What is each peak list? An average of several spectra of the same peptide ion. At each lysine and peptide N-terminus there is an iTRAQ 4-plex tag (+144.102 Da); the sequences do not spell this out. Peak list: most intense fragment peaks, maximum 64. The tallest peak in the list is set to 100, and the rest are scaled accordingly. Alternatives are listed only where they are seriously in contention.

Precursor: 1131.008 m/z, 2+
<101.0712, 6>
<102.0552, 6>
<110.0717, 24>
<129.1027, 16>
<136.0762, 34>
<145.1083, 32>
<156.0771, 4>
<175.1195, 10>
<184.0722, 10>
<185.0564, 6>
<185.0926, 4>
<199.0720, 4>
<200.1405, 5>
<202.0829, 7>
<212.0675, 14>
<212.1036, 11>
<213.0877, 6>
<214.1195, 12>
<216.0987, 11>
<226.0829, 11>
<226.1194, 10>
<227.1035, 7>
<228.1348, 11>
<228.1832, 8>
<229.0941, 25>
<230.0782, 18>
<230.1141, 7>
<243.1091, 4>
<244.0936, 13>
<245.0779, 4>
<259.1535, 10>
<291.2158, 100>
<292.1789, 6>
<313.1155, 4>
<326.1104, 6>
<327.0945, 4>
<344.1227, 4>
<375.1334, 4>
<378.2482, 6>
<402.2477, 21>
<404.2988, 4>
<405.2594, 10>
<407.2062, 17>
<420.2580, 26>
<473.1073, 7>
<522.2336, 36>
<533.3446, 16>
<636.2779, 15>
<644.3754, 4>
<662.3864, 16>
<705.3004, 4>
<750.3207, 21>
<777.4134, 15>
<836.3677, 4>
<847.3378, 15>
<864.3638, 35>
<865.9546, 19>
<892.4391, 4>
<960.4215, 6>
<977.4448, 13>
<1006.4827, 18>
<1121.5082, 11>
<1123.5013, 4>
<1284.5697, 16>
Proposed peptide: FDDNNNIYDNDDELEK
How sure: 99%
Stretches of unproven order: none
Explained peaks:
E immonium	102.0552
Y immonium	136.0762
intact tag	145.1083
int. NI-CO	200.1405
int. DN-CO	202.0829
int. NI	228.1348
int. NN	229.0941
int. DN	230.0782
int. DE	245.0779
y1	291.2158
b1	292.1789
int. DNN	344.1227
y2-H2O	402.2477
b2	407.2062
y2	420.2580
b3	522.2336
y3	533.3446
b4	636.2779
y4-H2O	644.3754
y4	662.3864
b5	750.3207
y5	777.4134
a6	836.3677
b6-NH3	847.3378
b6	864.3638
y6	892.4391
b7-NH3	960.4215
b7	977.4448
y7	1006.4827
y8	1121.5082
y9	1284.5697

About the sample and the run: The sample originates from Plasmodium falciparum. Dissociation method: HCD.